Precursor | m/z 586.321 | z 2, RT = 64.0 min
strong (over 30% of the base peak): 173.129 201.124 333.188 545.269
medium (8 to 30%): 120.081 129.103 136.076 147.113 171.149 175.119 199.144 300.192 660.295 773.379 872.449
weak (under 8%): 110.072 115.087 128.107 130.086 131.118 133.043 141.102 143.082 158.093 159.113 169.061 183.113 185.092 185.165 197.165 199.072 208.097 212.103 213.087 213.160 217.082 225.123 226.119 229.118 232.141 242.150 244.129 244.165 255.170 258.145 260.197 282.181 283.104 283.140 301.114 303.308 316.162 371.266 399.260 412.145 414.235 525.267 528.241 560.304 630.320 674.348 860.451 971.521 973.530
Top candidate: SIVVIDPDTGR, 0.99
Modified residues: none | Theoretical neutral mass: 1170.6245 Da | Bond coverage: 8 of 10 | Protein's organism: Mus musculus | Precursor neutral mass: 1170.627 Da
Annotated peaks: 158.093 [y1-NH3], 171.149 [internal-VV-CO], 173.129 [a2], 175.119 [y1], 183.113 [b2-H2O], 185.092 [internal-DP-CO], 185.165 [internal-IV-CO], 199.072 [internal-DT-H2O], 199.144 [internal-VV], 201.124 [b2], 213.087 [internal-DP], 213.160 [internal-IV], 217.082 [internal-DT], 229.118 [internal-ID], 232.141 [y2], 282.181 [b3-H2O], 300.192 [b3], 316.162 [y3-NH3], 333.188 [y3], 371.266 [a4], 399.260 [b4], 528.241 [y5-NH3], 545.269 [y5], 660.295 [y6], 773.379 [y7], 872.449 [y8], 971.521 [y9]

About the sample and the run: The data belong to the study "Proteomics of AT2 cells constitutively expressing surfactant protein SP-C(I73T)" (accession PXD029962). The specimen is from Mus musculus. Sample conditions: strain: C57BL/6J; material: isolated lung alveolar type 2 cells; genotype: Sftpc I73T knock-in with Emc3 deletion in AT2 cells (I73T/CreERT;Emc3 flox/flox). The digestion used trypsin. Spectra from Q Exactive HF, fragmentation method HCD.